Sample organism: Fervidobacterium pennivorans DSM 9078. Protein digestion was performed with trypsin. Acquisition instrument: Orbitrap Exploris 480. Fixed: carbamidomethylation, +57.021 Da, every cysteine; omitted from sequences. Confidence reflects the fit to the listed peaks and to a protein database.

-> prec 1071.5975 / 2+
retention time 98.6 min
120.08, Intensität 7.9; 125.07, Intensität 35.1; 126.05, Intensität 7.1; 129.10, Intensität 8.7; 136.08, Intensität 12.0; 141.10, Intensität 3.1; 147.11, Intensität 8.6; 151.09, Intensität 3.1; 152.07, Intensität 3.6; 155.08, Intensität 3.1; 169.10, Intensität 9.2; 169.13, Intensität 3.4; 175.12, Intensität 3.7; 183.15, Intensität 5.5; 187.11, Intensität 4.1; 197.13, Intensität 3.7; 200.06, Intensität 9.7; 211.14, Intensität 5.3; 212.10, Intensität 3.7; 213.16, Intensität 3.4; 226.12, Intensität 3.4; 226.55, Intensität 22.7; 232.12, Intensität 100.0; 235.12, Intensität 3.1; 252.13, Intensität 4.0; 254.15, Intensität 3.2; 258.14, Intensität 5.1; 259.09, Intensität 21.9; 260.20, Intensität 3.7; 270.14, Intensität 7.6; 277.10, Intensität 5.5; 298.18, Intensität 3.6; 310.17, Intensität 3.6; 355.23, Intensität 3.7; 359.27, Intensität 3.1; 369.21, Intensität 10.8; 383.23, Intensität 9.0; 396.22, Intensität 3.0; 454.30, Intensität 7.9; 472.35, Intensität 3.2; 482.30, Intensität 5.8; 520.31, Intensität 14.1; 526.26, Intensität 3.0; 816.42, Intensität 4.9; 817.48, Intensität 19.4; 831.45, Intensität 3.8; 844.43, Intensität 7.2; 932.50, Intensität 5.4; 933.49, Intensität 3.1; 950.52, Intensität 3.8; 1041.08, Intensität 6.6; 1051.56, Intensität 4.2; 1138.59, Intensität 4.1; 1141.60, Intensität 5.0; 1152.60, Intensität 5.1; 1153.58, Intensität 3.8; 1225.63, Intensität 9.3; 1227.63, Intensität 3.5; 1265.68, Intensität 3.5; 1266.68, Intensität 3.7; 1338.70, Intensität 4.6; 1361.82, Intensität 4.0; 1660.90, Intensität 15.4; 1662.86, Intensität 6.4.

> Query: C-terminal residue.
Residue: lysine (K).

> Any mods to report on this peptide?
No modification to report.

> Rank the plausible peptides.
VPTALPQGLLGYDPSLPLYK (secure)

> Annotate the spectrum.
147.11,y1
310.17,y2
520.31,y4
817.48,y7
932.50,y8
1152.60,y10
1265.68,y11
1660.90,y15
197.13,b2
298.18,b3
369.21,b4
482.30,b5
129.10,y1-H2O
169.13,a2
454.30,a5
252.13,internal-PTA-H2O
270.14,internal-PTA
383.23,internal-PTAL
396.22,internal-LPQG
136.08,imm(Y)
1266.68,y11 isotope

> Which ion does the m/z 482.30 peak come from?
The peak at m/z 482.30 is b5: the first 5 residues (VPTAL), charge 1+.

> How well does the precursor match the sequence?
The mass error is +1.5 ppm, as the calculated m/z is 1071.5959.

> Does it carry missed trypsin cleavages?
No missed cleavages.

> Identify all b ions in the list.
b2, b3, b4 and b5.